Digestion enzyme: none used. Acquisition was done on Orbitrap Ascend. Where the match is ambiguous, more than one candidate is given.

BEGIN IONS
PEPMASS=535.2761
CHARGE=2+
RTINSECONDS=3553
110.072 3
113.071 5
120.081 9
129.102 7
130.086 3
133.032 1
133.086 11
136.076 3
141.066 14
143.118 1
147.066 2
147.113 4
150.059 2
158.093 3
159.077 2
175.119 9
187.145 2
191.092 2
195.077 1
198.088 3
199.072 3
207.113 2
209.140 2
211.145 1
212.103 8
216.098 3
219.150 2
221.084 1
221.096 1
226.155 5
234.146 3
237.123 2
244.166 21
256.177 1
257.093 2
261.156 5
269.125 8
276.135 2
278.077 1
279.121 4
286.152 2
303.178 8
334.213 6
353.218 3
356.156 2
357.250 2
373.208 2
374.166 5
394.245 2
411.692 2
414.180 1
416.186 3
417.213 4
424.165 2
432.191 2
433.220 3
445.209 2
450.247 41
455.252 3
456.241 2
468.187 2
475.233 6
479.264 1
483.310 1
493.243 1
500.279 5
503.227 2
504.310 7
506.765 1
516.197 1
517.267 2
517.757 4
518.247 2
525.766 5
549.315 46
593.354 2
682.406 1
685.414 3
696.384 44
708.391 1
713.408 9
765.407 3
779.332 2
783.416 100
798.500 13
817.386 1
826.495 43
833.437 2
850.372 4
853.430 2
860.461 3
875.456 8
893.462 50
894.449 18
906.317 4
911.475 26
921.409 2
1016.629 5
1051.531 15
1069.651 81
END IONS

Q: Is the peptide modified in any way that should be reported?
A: None to report.

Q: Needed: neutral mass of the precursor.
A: 1068.538 Da, calculated as (m/z − 1.00728) × 2.

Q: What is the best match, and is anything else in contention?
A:
1. GTQSFVFQR (prob. 0.99)

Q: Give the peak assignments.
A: immonium F 120.08 | b2-18 141.07 | y1-17 158.09 | b2 159.08 | y1 175.12 | int. QS-18 198.09 | int. QS 216.10 | b3-18 269.13 | int. FQ 276.14 | y2-17 286.15 | y2 303.18 | b4-18 356.16 | b4 374.17 | y3-17 433.22 | y3 450.25 | y7(2+) 456.24 | b5-18 503.23 | y8(2+) 506.77 | y4 549.32 | y5 696.38 | y6-18 765.41 | y6 783.42 | y7-18 893.46 | y7-17 894.45 | y7 911.48